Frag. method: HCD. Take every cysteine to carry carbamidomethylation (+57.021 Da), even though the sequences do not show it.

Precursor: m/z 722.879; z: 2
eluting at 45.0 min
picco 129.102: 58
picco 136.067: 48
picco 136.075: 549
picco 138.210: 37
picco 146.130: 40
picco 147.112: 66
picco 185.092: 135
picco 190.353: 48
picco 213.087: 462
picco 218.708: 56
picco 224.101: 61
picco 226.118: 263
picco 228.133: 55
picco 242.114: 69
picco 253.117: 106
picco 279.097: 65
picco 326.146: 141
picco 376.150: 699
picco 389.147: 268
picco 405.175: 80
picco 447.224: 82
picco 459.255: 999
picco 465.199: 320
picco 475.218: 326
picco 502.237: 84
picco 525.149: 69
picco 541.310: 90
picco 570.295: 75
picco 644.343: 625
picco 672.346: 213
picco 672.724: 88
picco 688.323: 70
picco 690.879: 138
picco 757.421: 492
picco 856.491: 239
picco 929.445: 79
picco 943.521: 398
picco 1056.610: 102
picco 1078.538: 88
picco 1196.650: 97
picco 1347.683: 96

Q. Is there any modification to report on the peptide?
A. Yes - oxidation on M4.

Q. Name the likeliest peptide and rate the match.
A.
1) PSGM(ox)LSVLGQPQSK (high, 99%)

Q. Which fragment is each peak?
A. y1 +K = 147.112, y4 +PQS = 459.255, y6 +GQ = 644.343, y7 +L = 757.421, y8 +V = 856.491, y9 +S = 943.521, y10 +L = 1056.610, y13 +SGM(ox) = 1347.683, b2 +PS = 185.092, b3 +G = 242.114, b4 +M(ox) = 389.147, b5 +L = 502.237, b7 +SV = 688.323, y1-H2O = 129.102, y5-NH3 = 570.295, b3-H2O = 224.101, precursor-CH4SO²⁺ = 690.879, int(QP) = 226.118, int(M(ox)LSV) = 447.224

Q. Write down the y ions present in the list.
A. y1, y4, y6, y7, y8, y9, y10 and y13.

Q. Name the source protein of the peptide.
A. Malonyl-CoA-acyl carrier protein transacylase, mitochondrial (MCAT, Q8IVS2), residues 190 to 203.

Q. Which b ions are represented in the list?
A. b2, b3, b4, b5 and b7.

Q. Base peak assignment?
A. The m/z 459.255 peak is y4, meaning the last 4 residues (PQSK), charge 1+.